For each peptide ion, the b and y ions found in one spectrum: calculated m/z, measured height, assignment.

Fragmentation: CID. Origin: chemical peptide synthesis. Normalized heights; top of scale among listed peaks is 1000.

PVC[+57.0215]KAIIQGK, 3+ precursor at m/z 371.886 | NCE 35
* mz:147.113 RelativeIntensity:70 annotation:y1
* mz:197.128 RelativeIntensity:140 annotation:b2
* mz:204.134 RelativeIntensity:130 annotation:y2
* mz:223.142 RelativeIntensity:40 annotation:y4(2+)
* mz:243.131 RelativeIntensity:100 annotation:b4(2+)
* mz:278.649 RelativeIntensity:200 annotation:b5(2+)
* mz:279.684 RelativeIntensity:100 annotation:y5(2+)
* mz:315.203 RelativeIntensity:200 annotation:y6(2+)
* mz:332.193 RelativeIntensity:190 annotation:y3
* mz:335.191 RelativeIntensity:220 annotation:b6(2+)
* mz:357.159 RelativeIntensity:200 annotation:b3
* mz:379.250 RelativeIntensity:30 annotation:y7(2+)
* mz:391.733 RelativeIntensity:40 annotation:b7(2+)
* mz:445.277 RelativeIntensity:780 annotation:y4
* mz:455.763 RelativeIntensity:50 annotation:b8(2+)
* mz:459.266 RelativeIntensity:900 annotation:y8(2+)
* mz:484.273 RelativeIntensity:140 annotation:b9(2+)
* mz:485.254 RelativeIntensity:230 annotation:b4
* mz:508.800 RelativeIntensity:1000 annotation:y9(2+)
* mz:556.291 RelativeIntensity:90 annotation:b5
* mz:558.361 RelativeIntensity:350 annotation:y5
* mz:629.398 RelativeIntensity:180 annotation:y6
* mz:669.375 RelativeIntensity:70 annotation:b6
* mz:757.493 RelativeIntensity:40 annotation:y7
* mz:782.459 RelativeIntensity:20 annotation:b7

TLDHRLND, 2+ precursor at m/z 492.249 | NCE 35
* mz:215.139 RelativeIntensity:240 annotation:b2
* mz:248.088 RelativeIntensity:60 annotation:y2
* mz:312.167 RelativeIntensity:50 annotation:b5(2+)
* mz:327.670 RelativeIntensity:290 annotation:y5(2+)
* mz:330.166 RelativeIntensity:140 annotation:b3
* mz:361.172 RelativeIntensity:40 annotation:y3
* mz:368.709 RelativeIntensity:40 annotation:b6(2+)
* mz:385.183 RelativeIntensity:980 annotation:y6(2+)
* mz:425.730 RelativeIntensity:730 annotation:b7(2+)
* mz:441.725 RelativeIntensity:260 annotation:y7(2+)
* mz:467.225 RelativeIntensity:70 annotation:b4
* mz:517.273 RelativeIntensity:210 annotation:y4
* mz:623.326 RelativeIntensity:100 annotation:b5
* mz:654.332 RelativeIntensity:630 annotation:y5
* mz:736.410 RelativeIntensity:120 annotation:b6
* mz:769.359 RelativeIntensity:1000 annotation:y6
* mz:882.443 RelativeIntensity:10 annotation:y7

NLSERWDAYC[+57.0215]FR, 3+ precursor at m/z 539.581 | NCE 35
* mz:228.134 RelativeIntensity:80 annotation:b2
* mz:323.144 RelativeIntensity:20 annotation:y4(2+)
* mz:416.176 RelativeIntensity:10 annotation:y6(2+)
* mz:451.212 RelativeIntensity:20 annotation:b7(2+)
* mz:482.218 RelativeIntensity:30 annotation:y3
* mz:486.730 RelativeIntensity:30 annotation:b8(2+)
* mz:587.267 RelativeIntensity:10 annotation:y8(2+)
* mz:645.281 RelativeIntensity:40 annotation:y4
* mz:651.788 RelativeIntensity:70 annotation:y9(2+)
* mz:695.304 RelativeIntensity:1000 annotation:y10(2+)
* mz:716.318 RelativeIntensity:20 annotation:y5
* mz:751.846 RelativeIntensity:20 annotation:y11(2+)